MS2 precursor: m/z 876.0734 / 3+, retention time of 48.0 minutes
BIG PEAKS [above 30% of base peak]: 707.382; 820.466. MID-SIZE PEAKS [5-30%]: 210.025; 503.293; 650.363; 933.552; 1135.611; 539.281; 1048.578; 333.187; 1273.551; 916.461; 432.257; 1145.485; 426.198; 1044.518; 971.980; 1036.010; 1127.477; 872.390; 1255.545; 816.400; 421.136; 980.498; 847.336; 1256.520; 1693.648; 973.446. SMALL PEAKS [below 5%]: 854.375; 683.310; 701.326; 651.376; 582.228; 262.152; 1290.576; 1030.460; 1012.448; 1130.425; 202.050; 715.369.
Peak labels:
- 262.15: y2
- 333.19: y3
- 421.14: internal W(+31.99)SD
- 432.26: y4
- 503.29: y5
- 650.36: y6
- 683.31: b6-18
- 701.33: b6
- 707.38: y7
- 820.47: y8
- 847.34: b15^2
- 854.38: b8-18
- 872.39: b8
- 933.55: y9
- 973.45: b9
- 1012.45: b10-18
- 1030.46: b10
- 1048.58: y10
- 1127.48: b11-18
- 1135.61: y11
- 1145.49: b11
- 1255.55: b12-18
- 1256.52: b12-17
- 1273.55: b12
Best match: EGYTIHGNTGDQW(+31.99)SDLLGFAVASR
Est. probability: 90%
Modifications: dioxidation on W13; Molecular formula: C114H168N32O40; Backbone bonds with an ion: 16 of 23; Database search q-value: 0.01

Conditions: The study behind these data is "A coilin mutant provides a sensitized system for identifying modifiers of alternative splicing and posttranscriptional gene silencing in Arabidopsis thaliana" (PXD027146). The biological material was derived from Arabidopsis thaliana. Recorded for this sample: strain: Col-0; material: seedlings; time: 2 weeks old. Enzymatic digestion was performed using trypsin. Setup: Q Exactive, HCD.